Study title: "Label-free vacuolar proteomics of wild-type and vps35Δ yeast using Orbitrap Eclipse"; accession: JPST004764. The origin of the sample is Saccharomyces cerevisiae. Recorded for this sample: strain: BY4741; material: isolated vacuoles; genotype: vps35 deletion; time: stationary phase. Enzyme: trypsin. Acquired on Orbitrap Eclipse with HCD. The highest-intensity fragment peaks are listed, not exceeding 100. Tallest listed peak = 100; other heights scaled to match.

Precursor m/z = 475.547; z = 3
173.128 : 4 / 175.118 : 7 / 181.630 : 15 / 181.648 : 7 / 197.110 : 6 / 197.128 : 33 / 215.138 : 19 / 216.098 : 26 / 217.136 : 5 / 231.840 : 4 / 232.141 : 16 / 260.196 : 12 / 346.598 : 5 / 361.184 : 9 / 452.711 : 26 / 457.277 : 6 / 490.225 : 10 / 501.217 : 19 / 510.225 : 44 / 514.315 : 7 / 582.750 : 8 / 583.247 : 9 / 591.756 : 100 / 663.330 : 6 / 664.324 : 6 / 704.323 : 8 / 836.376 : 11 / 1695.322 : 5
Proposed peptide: EIYDREEEEGR
Conf.: near certain
Modifications: none | Formula: C58H89N17O25 | Intensity explained: 62% | Backbone bonds with an ion: 7 of 10 | Observed mass: 1423.619 Da | Order taken from the database: E1-I2, R5-E7
Peak assignments:
- 175.118: y1
- 215.138: a2
- 232.141: y2
- 361.184: y3
- 452.711: y7^2
- 490.225: y4
- 501.217: y8-H2O^2
- 510.225: y8^2
- 582.750: y9-H2O^2
- 583.247: y9-NH3^2
- 591.756: y9^2